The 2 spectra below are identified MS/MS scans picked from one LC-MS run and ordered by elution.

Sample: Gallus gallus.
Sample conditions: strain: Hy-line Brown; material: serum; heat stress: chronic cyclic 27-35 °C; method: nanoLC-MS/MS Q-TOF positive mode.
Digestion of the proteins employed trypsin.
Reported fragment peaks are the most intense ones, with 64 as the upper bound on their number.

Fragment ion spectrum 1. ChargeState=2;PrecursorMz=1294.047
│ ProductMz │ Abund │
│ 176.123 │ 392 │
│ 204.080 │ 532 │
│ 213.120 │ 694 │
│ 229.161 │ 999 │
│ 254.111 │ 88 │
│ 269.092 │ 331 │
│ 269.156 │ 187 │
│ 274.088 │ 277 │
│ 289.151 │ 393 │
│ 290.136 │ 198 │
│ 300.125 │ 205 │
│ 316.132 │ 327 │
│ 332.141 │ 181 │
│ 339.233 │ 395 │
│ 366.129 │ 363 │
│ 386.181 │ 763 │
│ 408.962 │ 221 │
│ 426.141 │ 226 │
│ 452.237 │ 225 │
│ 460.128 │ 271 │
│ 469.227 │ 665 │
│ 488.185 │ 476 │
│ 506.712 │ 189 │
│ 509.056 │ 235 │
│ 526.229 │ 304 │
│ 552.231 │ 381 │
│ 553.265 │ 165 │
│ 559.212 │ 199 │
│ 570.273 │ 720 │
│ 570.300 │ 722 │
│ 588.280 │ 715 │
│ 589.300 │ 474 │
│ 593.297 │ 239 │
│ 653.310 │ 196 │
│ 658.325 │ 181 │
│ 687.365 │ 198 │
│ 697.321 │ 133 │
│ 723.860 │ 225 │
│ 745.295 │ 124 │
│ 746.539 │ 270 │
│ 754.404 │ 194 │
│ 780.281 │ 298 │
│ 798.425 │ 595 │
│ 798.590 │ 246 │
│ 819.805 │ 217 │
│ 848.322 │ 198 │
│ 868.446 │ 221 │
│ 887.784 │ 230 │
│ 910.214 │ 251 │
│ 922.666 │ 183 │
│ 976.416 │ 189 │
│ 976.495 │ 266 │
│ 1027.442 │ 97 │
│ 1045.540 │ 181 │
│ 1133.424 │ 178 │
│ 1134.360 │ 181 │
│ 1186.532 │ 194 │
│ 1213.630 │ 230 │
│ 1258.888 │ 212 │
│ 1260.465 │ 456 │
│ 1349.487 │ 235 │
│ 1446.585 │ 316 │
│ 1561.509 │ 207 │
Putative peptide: KQETTPINDNVSQC[+71.0371]C[+71.0371]SSSYANR
ID confidence: probable
Organism: Gallus gallus
Peak identities: 229.161 -> a2 | 289.151 -> y2 | 332.141 -> int ETT | 386.181 -> b3 | 469.227 -> b4-18 | 570.300 -> b5-18 | 588.280 -> b5 | 653.310 -> int PINDNV | 697.321 -> y6 | 798.425 -> b7 | 1027.442 -> b9 | 1260.465 -> y10 | 1446.585 -> y12

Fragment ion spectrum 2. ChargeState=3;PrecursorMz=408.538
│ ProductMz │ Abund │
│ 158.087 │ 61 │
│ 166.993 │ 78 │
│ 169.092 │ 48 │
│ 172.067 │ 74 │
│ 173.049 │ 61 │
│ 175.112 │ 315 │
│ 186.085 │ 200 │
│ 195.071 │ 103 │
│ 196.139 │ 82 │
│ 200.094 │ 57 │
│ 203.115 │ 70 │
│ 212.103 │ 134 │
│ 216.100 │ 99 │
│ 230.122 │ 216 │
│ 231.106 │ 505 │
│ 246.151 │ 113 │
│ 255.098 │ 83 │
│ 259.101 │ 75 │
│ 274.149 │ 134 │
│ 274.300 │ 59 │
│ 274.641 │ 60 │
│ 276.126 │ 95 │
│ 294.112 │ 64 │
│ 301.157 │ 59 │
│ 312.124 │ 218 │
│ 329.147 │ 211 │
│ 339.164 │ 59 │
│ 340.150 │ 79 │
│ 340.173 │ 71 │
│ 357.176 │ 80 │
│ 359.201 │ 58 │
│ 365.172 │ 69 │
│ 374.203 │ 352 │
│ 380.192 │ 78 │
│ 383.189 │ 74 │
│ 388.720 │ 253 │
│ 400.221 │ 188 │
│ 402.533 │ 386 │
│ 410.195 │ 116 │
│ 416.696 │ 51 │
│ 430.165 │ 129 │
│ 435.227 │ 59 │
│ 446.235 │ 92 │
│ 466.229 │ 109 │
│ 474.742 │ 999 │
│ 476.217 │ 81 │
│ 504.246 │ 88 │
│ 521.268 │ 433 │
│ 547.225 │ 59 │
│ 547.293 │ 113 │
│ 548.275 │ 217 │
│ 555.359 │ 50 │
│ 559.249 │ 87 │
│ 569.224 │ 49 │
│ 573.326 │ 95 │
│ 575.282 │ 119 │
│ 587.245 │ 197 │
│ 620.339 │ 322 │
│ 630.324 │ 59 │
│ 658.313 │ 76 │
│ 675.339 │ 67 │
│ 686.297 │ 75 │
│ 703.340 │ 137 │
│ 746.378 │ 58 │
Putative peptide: QFGDRVFQAR
ID confidence: confident
Calculated mass: 1222.6207 Da; Bonds covered: 9 of 9; Organism: Gallus gallus
Peak identities: 158.087 -> y1-17 | 173.049 -> int GD | 175.112 -> y1 | 200.094 -> int QA | 246.151 -> y2 | 259.101 -> b2-17 | 276.126 -> b2 | 329.147 -> int GDR | 357.176 -> y3-17 | 374.203 -> y3 | 388.720 -> y6(2+) | 402.533 -> precursor-18(3+) | 416.696 -> b7-18(2+) | 430.165 -> b4-18 | 446.235 -> y7(2+) | 466.229 -> y8-17(2+) | 474.742 -> y8(2+) | 476.217 -> int FGDR | 504.246 -> y4-17 | 521.268 -> y4 | 548.275 -> y9(2+) | 587.245 -> b5-17 | 620.339 -> y5 | 675.339 -> a6 | 686.297 -> b6-17 | 703.340 -> b6